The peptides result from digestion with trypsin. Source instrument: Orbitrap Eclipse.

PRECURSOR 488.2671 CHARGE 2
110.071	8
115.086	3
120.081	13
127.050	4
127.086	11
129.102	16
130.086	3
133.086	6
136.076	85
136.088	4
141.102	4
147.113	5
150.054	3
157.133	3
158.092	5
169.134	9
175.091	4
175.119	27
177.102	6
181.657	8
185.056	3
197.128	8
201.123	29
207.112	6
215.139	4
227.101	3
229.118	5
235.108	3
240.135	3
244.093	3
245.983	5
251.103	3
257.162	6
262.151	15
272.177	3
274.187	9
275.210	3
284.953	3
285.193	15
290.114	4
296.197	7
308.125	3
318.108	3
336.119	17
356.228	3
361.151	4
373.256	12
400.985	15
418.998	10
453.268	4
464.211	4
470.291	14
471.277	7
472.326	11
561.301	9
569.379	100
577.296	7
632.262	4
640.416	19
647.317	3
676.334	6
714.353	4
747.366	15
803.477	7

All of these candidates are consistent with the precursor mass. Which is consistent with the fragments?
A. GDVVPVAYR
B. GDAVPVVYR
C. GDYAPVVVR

GDYAPVVVR, candidate C. Matched ions (b and y): 2 for A, 3 for B and 9 for C.

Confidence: 0.99
Annotation: 569.379 [y5], 136.076 [immonium Y], 175.119 [y1], 640.416 [y6], 336.119 [b3], 285.193 [y5 2+], 373.256 [y3], 472.326 [y4], 274.187 [y2], 169.134 [PV-CO internal], 197.128 [PV internal], 296.197 [PVV internal], 803.477 [y7], 207.112 [YA-CO internal], 257.162 [y2-NH3], 158.092 [y1-NH3], 356.228 [y3-NH3], 308.125 [a3], 318.108 [b3-H2O], 235.108 [YA internal]